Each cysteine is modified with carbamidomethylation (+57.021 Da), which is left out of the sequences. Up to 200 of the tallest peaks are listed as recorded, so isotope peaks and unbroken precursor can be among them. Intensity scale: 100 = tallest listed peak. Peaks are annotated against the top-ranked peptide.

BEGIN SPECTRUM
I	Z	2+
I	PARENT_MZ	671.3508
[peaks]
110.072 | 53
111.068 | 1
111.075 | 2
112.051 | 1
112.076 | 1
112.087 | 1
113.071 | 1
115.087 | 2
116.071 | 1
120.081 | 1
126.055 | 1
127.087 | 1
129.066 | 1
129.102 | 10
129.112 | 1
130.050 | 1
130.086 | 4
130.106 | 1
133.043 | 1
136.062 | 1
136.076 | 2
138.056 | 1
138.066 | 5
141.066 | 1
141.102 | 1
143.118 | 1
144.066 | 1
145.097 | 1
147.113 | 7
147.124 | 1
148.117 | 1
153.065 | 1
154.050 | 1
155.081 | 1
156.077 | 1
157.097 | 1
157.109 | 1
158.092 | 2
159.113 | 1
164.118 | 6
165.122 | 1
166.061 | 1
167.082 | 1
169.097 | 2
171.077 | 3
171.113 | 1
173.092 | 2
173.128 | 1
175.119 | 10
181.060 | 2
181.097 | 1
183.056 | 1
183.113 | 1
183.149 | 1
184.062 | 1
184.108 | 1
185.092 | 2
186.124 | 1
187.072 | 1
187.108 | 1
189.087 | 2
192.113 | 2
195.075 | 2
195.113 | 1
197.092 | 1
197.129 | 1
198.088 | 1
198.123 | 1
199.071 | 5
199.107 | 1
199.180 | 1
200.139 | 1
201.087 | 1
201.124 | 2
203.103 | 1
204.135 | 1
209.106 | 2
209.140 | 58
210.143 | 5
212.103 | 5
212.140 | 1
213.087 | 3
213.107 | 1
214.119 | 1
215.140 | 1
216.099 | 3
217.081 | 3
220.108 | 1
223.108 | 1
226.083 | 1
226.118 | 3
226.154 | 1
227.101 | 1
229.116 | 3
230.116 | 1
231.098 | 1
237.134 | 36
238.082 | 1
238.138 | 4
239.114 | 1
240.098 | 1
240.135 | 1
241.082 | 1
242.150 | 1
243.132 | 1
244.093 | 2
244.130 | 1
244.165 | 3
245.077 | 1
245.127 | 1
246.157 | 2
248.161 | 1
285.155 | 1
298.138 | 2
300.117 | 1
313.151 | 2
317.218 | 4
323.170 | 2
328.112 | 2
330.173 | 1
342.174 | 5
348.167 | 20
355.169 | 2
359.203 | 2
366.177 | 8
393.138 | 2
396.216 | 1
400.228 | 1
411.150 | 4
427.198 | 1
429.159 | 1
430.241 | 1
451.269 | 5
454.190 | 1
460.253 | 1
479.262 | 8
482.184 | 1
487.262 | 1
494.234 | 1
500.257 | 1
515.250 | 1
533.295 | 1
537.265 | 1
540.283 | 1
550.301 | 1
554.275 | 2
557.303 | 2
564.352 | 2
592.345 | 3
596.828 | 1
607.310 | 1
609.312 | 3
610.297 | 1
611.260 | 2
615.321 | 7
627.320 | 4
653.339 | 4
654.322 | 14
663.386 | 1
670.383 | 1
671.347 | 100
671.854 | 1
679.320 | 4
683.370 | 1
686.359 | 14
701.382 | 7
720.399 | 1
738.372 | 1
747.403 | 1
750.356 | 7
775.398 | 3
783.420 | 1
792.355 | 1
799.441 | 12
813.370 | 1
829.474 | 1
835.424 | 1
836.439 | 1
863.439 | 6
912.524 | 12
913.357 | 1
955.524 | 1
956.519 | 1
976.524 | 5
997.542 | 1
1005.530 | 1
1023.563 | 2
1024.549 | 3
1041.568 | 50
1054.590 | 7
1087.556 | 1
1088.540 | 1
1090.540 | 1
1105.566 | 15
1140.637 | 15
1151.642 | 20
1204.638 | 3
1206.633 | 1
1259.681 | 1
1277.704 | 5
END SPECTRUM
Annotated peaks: y1+ at 175.119, y2+ at 246.157, y4+ at 494.234, y6+ at 679.320, y7+ at 750.356, y8+ at 863.439, y9+ at 976.524, y10+ at 1105.566, y11+ at 1204.638, b2+ at 237.134, b3+ at 366.177, b4+ at 479.262, b5+ at 592.345, b6+ at 663.386, b7+ at 720.399, y1-H2O+ at 157.109, y1-NH3+ at 158.092, y4-CH4SO+ at 430.241, y6-CH4SO+ at 615.321, y7-CH4SO+ at 686.359, y8-CH4SO+ at 799.441, y9-CH4SO+ at 912.524, y10-CH4SO+ at 1041.568, y10-H2O+ at 1087.556, y10-NH3+ at 1088.540, y11-CH4SO+ at 1140.637, b3-H2O+ at 348.167, a2+ at 209.140, a4+ at 451.269, a5+ at 564.352, precursor++ at 671.347, internal-AG at 129.066, internal-TA-CO at 145.097, internal-TA-H2O at 155.081, internal-TA at 173.092, internal-VE-CO at 201.124, internal-EL-CO at 215.140, internal-VE at 229.116, internal-LAG at 242.150, internal-EL at 243.132, imm. H at 110.072, imm. R-NH3 at 112.087, imm. R at 129.112, imm. H isotope at 111.075, a2+ isotope at 210.143, b2+ isotope at 238.138, precursor++ isotope at 671.854
First choice: HVELLAGQM[Oxidation]TAR
Posterior probability: 99%
Close rivals: none in contention
Theoretical neutral mass: 1340.6871 Da
Precursor error: -0.0 ppm
Intensity explained: 65%
Backbone bonds with an ion: 10 of 11
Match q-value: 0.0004
Order taken from the database: M9-T10

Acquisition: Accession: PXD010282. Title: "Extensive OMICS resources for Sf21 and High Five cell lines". The study covers Spodoptera frugiperda and Trichoplusia ni. Conditions of this sample: strain: Sf21; material: cells; extract: tryptic peptides, high pH reversed-phase prefractionated; method: MaxQuant Andromeda peak list, HCD FTMS. The proteins had been digested by trypsin. Processing: isotope clusters collapsed and converted to charge 1; other peaks left as measured.